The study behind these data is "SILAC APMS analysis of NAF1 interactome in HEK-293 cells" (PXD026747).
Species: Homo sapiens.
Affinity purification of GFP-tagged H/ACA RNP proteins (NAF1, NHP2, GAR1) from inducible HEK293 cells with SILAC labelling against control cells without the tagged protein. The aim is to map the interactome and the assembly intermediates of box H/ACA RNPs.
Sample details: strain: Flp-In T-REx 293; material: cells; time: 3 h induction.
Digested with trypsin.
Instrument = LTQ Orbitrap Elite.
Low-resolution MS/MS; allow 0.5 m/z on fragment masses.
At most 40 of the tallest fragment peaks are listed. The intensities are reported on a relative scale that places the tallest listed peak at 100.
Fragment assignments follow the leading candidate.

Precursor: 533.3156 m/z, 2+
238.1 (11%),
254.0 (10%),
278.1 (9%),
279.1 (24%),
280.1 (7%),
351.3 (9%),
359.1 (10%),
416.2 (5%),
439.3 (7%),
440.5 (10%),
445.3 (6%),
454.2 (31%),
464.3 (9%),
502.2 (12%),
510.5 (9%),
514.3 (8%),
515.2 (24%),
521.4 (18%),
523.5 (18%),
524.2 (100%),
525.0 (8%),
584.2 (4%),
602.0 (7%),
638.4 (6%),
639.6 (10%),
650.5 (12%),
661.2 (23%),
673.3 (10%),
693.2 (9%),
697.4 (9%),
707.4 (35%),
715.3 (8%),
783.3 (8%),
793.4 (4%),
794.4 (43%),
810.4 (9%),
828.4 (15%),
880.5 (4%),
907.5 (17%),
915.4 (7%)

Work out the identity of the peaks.
y2 +SK[Label:2H(4)] = 238.1; y3 +L = 351.3; y4 +I = 464.3; y5 +W = 650.5; y6 +G = 707.4; y7 +S = 794.4; y8 +L = 907.5; y8^2+ = 454.2; b4 = 359.1; b5 +G = 416.2; b7 +WI = 715.3; b8 +L = 828.4; b9 +S = 915.4; y8-18^2+ = 445.3; b3-18 = 254.0; b6-18 = 584.2; b8-18 = 810.4; p-18^2+ = 524.2

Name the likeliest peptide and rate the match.
GTLSGWILSK[Label:2H(4)] 0.99

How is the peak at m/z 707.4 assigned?
The signal at m/z 707.4 is annotated y6: the last 6 residues (GWILSK), charge 1+.

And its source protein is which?
Calnexin (CANX, P27824), residues 78 to 87.

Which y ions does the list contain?
y2, y3, y4, y5, y6, y7 and y8.